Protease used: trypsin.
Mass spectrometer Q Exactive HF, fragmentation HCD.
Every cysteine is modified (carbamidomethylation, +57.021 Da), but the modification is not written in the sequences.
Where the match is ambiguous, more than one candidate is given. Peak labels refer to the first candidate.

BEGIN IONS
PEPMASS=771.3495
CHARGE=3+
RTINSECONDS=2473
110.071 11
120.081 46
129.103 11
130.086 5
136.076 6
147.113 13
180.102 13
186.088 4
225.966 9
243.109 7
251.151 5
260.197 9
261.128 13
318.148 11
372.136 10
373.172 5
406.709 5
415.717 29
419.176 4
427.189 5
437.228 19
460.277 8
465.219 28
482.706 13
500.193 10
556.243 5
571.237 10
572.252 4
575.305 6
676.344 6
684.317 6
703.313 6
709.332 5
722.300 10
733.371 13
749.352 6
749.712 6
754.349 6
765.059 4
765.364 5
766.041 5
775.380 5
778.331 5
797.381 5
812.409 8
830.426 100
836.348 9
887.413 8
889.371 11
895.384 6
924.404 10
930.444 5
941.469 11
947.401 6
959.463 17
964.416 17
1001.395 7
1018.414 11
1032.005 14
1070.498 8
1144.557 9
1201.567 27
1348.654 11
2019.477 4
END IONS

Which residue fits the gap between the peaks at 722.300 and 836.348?
The step is 114.048; asparagine (N) has residue mass 114.043 and matches it.

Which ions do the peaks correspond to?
{"y1+ +K": 147.113, "y2+ +I": 260.197, "y4+ +AE": 460.277, "y5+ +D": 575.305, "y6+ +T": 676.344, "y7+ +G": 733.371, "y8+ +P": 830.426, "y8++": 415.717, "y9+ +E": 959.463, "y11+ +GQ": 1144.557, "y12+ +G": 1201.567, "y13+ +F": 1348.654, "y17++": 924.404, "b2+ +IM(+15.99)": 261.128, "b3+ +G": 318.148, "b4+ +F": 465.219, "b6+ +PC": 722.300, "b7+ +N": 836.348, "b8+ +Q": 964.416, "y1-H2O+": 129.103, "y1-NH3+": 130.086, "y8-H2O+": 812.409, "y8-H2O++": 406.709, "y9-H2O+": 941.469, "y10-NH3+": 1070.498, "GQ internal": 186.088, "NQ internal": 243.109, "PCN internal": 372.136, "PCNQ internal": 500.193, "PGTDAE internal": 571.237, "imm. F": 120.081}

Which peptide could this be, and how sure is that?
- IM(+15.99)GFPCNQFGGQEPGTDAEIK 0.99